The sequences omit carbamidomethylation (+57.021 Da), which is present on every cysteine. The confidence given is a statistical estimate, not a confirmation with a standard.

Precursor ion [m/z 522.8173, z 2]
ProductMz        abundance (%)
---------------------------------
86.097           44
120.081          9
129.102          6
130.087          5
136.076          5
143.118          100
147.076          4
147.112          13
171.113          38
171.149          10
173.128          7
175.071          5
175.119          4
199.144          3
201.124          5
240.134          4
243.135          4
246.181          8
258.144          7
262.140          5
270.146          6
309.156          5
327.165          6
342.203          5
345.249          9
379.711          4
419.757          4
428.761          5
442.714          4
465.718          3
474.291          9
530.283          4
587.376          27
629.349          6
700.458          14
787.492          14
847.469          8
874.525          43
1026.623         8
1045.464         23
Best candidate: GLSSIIEVVK, probability 99%
Intensity explained: 80%
Cleavages seen: 8 of 9
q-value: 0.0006
Organism: Arabidopsis thaliana
Measured neutral mass: 1043.620 Da
Order taken from the database: G1-L2
What each peak is: 147.11 [y1 +K]; 246.18 [y2 +V]; 345.25 [y3 +V]; 474.29 [y4 +E]; 587.38 [y5 +I]; 700.46 [y6 +I]; 787.49 [y7 +S]; 874.53 [y8 +S]; 171.11 [b2 +GL]; 258.14 [b3 +S]; 129.10 [y1-H2O]; 130.09 [y1-NH3]; 428.76 [y8-H2O²⁺]; 240.13 [b3-H2O]; 327.17 [b4-H2O]; 143.12 [a2]; 147.08 [int(SS-CO)]; 171.15 [int(VV-CO)]; 173.13 [int(LS-CO)]; 175.07 [int(SS)]; 199.14 [int(VV)]; 201.12 [int(LS)]; 243.14 [int(IE)]; 342.20 [int(IEV)]; 86.10 [Imm-L/I]

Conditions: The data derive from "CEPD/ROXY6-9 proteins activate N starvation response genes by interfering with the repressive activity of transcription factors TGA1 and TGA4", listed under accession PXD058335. In terms of species, the sample is from Arabidopsis thaliana. Conditions of this sample: strain: Col-0; material: root; treatment: biotin 150 µM, 1 h; extract: streptavidin pull-down of biotinylated proteins. Enzymatic digestion was performed using trypsin. Instrument | Q Exactive HF. The peak lists were processed by MaxQuant, which moves fragments of known charge to their 1+ m/z.